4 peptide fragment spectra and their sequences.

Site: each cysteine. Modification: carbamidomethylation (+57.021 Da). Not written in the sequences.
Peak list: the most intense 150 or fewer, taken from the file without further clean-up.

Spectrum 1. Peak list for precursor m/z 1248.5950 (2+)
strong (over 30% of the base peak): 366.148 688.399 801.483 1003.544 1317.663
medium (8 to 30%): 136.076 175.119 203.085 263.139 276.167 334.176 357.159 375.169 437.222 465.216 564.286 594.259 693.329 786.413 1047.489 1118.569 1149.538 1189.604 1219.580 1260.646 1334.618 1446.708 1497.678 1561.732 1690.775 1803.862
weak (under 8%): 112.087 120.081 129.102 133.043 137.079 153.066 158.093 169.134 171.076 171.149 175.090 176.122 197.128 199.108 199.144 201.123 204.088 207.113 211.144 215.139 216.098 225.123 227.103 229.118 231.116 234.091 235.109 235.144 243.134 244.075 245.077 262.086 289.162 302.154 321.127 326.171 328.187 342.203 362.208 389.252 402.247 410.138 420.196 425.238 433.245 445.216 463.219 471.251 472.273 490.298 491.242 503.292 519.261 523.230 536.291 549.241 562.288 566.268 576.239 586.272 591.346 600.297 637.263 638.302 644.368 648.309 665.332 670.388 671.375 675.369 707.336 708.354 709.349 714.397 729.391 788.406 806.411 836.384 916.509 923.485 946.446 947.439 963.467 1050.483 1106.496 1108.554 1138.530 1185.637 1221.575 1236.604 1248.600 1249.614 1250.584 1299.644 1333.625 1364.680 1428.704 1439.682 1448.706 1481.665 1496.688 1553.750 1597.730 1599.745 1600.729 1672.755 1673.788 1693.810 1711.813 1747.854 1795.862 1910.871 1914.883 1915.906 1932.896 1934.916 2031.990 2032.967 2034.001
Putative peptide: MAYVVELEDEGAADSDIPTTLTR
Match probability: 99%
Precursor error: +0.7 ppm
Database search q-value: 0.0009
Observed mass: 2495.175 Da
Annotation: 112.087 (Imm-R-NH3), 136.076 (Imm-Y), 137.079 (Imm-Y iso1), 158.093 (y1-NH3), 171.149 (VV-CO internal), 175.090 (a2), 175.119 (y1), 176.122 (y1 iso1), 197.128 (TL-H2O internal), 199.108 (PT internal), 199.144 (VV internal), 201.123 (VE-CO internal), 203.085 (b2), 204.088 (b2 iso1), 207.113 (AY-CO internal), 211.144 (IP internal), 215.139 (TL internal), 225.123 (EL-H2O internal), 229.118 (VE internal), 235.109 (AY internal), 235.144 (YV-CO internal), 243.134 (EL internal), 245.077 (ED internal), 263.139 (YV internal), 276.167 (y2), 326.171 (DIP internal), 328.187 (VVE internal), 334.176 (AYV internal), 342.203 (VEL internal), 362.208 (YVV internal), 366.148 (b3), 389.252 (y3), 433.245 (AYVV internal), 437.222 (a4), 465.216 (b4), 490.298 (y4), 536.291 (a5), 564.286 (b5), 591.346 (y5), 665.332 (a6), 670.388 (y6-H2O), 671.375 (y6-NH3), 688.399 (y6), 693.329 (b6), 788.406 (b7-H2O), 801.483 (y7), 806.411 (b7), 916.509 (y8), 1003.544 (y9), 1050.483 (b9), 1118.569 (y10), 1189.604 (y11), 1248.600 (prec++), 1260.646 (y12), 1299.644 (y13-H2O), 1317.663 (y13), 1428.704 (y14-H2O), 1446.708 (y14), 1561.732 (y15), 1672.755 (y16-H2O), 1690.775 (y16), 1803.862 (y17), 1914.883 (y18-H2O), 1932.896 (y18), 2031.990 (y19)

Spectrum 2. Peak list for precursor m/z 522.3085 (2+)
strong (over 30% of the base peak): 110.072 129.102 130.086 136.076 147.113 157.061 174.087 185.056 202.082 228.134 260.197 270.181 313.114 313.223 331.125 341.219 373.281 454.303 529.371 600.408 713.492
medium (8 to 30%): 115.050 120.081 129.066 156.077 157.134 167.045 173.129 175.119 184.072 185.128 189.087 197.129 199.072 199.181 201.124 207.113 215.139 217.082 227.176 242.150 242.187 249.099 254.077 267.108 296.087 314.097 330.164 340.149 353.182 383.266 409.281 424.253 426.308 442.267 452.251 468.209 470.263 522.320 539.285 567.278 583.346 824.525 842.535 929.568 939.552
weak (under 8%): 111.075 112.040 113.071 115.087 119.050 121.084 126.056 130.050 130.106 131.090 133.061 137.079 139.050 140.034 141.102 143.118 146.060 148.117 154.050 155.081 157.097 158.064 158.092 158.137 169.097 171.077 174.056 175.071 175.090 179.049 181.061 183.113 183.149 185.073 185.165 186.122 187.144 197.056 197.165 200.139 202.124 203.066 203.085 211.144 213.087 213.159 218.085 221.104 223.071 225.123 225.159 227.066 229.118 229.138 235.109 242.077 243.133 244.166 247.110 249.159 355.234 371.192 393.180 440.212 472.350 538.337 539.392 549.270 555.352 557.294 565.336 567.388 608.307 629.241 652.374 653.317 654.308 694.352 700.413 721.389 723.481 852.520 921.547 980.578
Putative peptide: NSELAGVLIK
Match probability: 99%
Precursor error: +0.2 ppm
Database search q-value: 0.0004
Observed mass: 1042.602 Da
Annotation: 129.066 (AG internal), 129.102 (y1-H2O), 130.086 (y1-NH3), 130.106 (y1-H2O iso1), 131.090 (y1-NH3 iso1), 147.113 (y1), 148.117 (y1 iso1), 157.097 (GV internal), 157.134 (LA-CO internal), 158.137 (LA-CO internal iso1), 174.087 (a2), 175.090 (a2 iso1), 184.072 (b2-H2O), 185.056 (b2-NH3), 185.128 (LA internal), 185.165 (VL-CO internal), 189.087 (SE-CO internal), 199.072 (SE-H2O internal), 199.181 (LI-CO internal), 202.082 (b2), 203.085 (b2 iso1), 213.159 (VL internal), 215.139 (EL-CO internal), 217.082 (SE internal), 218.085 (SE internal iso1), 225.123 (EL-H2O internal), 227.176 (LI internal), 228.134 (AGV internal), 229.138 (AGV internal iso1), 242.150 (LAG internal), 242.187 (y2-H2O), 243.133 (EL internal), 260.197 (y2), 270.181 (GVL internal), 313.114 (b3-H2O), 314.097 (b3-NH3), 330.164 (SEL internal), 331.125 (b3), 341.219 (LAGV internal), 371.192 (ELAG internal), 373.281 (y3), 383.266 (GVLI internal), 472.350 (y4), 529.371 (y5), 600.408 (y6), 654.308 (b7-NH3), 713.492 (y7), 824.525 (y8-H2O), 842.535 (y8), 929.568 (y9)

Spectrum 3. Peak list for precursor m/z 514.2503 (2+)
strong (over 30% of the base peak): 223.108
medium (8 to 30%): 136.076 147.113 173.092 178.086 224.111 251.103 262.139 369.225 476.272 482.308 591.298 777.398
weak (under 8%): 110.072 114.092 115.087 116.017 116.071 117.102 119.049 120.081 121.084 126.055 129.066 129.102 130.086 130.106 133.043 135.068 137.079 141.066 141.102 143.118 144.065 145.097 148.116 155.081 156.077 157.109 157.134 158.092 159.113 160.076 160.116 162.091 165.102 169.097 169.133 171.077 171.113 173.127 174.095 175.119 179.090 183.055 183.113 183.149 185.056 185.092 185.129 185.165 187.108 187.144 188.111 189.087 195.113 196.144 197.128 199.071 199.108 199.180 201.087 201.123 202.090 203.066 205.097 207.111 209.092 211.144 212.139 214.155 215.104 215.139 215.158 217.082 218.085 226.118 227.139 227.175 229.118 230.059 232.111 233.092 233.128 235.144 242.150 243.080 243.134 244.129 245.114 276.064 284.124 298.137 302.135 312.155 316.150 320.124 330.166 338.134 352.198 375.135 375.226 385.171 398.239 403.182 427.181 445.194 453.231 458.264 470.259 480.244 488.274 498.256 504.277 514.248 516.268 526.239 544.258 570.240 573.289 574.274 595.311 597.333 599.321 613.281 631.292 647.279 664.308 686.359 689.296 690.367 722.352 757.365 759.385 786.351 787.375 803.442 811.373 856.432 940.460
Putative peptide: SYSVDTLDK
Match probability: 99%
Precursor error: -0.9 ppm
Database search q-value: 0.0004
Observed mass: 1026.486 Da
Annotation: 129.102 (y1-H2O), 130.086 (y1-NH3), 130.106 (y1-H2O iso1), 136.076 (Imm-Y), 137.079 (Imm-Y iso1), 147.113 (y1), 148.116 (y1 iso1), 159.113 (SV-CO internal), 160.116 (SV-CO internal iso1), 169.097 (SV-H2O internal), 187.108 (SV internal), 187.144 (TL-CO internal), 188.111 (SV internal iso1), 189.087 (DT-CO internal), 197.128 (TL-H2O internal), 199.071 (DT-H2O internal), 201.123 (LD-CO internal), 215.104 (VD internal), 215.139 (TL internal), 217.082 (DT internal), 218.085 (DT internal iso1), 223.108 (a2), 224.111 (a2 iso1), 229.118 (LD internal), 233.092 (b2-H2O), 244.129 (y2-H2O), 245.114 (y2-NH3), 251.103 (b2), 262.139 (y2), 284.124 (SVD-H2O internal), 302.135 (SVD internal), 312.155 (DTL-H2O internal), 316.150 (VDT internal), 320.124 (b3-H2O), 330.166 (DTL internal), 338.134 (b3), 375.226 (y3), 403.182 (SVDT internal), 445.194 (DTLD internal), 458.264 (y4-H2O), 476.272 (y4), 514.248 (prec++), 573.289 (y5-H2O), 574.274 (y5-NH3), 591.298 (y5), 690.367 (y6), 759.385 (y7-H2O), 777.398 (y7), 940.460 (y8)

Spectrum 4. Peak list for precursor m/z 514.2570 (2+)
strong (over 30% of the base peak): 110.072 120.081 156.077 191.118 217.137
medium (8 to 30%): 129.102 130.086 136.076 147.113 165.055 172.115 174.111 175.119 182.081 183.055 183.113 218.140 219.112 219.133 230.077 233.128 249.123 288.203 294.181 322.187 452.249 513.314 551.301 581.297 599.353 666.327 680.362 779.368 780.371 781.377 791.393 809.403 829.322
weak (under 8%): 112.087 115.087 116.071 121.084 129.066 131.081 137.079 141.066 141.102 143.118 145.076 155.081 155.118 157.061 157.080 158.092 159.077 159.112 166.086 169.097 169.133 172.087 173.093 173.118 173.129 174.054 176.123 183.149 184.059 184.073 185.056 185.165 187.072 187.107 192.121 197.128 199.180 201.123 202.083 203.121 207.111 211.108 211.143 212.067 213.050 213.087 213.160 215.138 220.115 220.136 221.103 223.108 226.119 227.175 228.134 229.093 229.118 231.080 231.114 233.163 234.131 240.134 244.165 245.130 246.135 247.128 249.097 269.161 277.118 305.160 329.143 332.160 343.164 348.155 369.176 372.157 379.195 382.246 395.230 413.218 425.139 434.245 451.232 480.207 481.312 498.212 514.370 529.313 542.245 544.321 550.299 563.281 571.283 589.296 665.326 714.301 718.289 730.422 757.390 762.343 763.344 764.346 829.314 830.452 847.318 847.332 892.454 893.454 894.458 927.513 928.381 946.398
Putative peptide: AFEVEGTFK
Match probability: 99%
Precursor error: -2.7 ppm
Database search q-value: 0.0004
Observed mass: 1026.499 Da
Annotation: 120.081 (Imm-F), 121.084 (Imm-F iso1), 129.102 (y1-H2O), 130.086 (y1-NH3), 147.113 (y1), 191.118 (a2), 192.121 (a2 iso1), 219.112 (b2), 220.115 (b2 iso1), 294.181 (y2), 348.155 (b3), 395.230 (y3), 434.245 (y4-H2O), 452.249 (y4), 563.281 (y5-H2O), 581.297 (y5), 680.362 (y6), 791.393 (y7-H2O), 809.403 (y7)

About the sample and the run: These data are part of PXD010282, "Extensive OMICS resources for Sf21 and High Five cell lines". Organisms in this study: Spodoptera frugiperda and Trichoplusia ni. The proteins were cleaved with trypsin. The software merged each recognised isotope cluster into one peak at charge 1.